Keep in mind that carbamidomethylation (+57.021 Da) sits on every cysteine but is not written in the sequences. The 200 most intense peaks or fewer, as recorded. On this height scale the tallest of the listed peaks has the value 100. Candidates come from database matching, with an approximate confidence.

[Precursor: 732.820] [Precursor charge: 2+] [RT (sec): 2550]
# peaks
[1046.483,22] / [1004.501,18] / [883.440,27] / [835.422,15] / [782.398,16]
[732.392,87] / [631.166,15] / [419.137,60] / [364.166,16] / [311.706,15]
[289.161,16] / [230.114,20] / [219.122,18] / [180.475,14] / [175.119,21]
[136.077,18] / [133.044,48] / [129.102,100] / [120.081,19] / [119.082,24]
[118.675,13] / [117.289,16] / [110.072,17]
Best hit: (-17.03)-QFCYTVEQHNR (confidence 99%)
Modified residues: cyclisation to pyroglutamate on the N-terminus; Molecular formula: C63H89N19O20S; Calculated monoisotopic mass: 1463.6252 Da; Taxon: Homo sapiens; Measured neutral mass: 1463.625 Da; Residues whose order the peaks leave open: Q1-C3, V6-H9
Fragment ions: 175.119 y1, 289.161 y2, 782.398 y6, 883.440 y7, 419.137 b3, 110.072 imm(H), 120.081 imm(F), 133.044 imm(C(cam)), 136.077 imm(Y)

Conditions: The sample under study is from Homo sapiens. Recorded for this sample: run type: fraction series; material: kidney cortex biopsy, pooled; fraction: gel slice 05. Proteolytic enzyme: trypsin. What were the spectra measured on? Q Exactive HF.